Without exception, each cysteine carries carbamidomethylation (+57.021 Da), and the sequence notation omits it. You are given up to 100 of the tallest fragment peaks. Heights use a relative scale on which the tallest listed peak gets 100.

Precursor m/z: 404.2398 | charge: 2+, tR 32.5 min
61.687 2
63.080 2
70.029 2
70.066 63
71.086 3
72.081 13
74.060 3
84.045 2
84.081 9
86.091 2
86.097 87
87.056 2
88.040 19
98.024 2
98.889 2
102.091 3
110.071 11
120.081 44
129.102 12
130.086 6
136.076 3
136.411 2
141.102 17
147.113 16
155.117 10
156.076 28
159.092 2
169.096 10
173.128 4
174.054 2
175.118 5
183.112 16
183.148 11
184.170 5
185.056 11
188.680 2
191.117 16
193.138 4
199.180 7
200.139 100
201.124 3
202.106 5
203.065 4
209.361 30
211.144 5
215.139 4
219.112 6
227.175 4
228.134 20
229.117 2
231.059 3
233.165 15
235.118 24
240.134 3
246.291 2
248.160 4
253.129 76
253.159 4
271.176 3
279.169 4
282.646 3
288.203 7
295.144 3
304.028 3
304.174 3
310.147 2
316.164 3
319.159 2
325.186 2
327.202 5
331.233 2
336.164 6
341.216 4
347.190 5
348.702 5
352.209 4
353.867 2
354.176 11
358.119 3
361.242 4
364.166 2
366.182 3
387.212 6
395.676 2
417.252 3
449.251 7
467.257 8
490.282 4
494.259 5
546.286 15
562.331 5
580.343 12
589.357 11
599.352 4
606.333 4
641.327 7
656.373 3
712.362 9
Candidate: NIILTPH
ID confidence: 95%
Modified residues: none
Chemical formula: C37H62N10O10
Intensity explained: 49%
Bond coverage: 5 of 6
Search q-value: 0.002
Measured neutral mass: 806.465 Da
Fragment matches:
156.076 → y1
253.129 → y2
354.176 → y3
467.257 → y4
580.343 → y5
228.134 → b2
341.216 → b3
235.118 → y2-H2O
336.164 → y3-H2O
449.251 → y4-H2O
562.331 → y5-H2O
87.056 → a1
200.139 → a2
199.180 → int II-CO
215.139 → int LT
227.175 → int II
70.066 → imm. P
74.060 → imm. T
86.097 → imm. L/I
110.071 → imm. H

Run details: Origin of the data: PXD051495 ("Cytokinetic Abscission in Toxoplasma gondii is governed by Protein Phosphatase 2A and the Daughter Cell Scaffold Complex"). Taxonomy: Toxoplasma gondii. Peptides were produced with trypsin as the protease. Instrument: Q Exactive HF.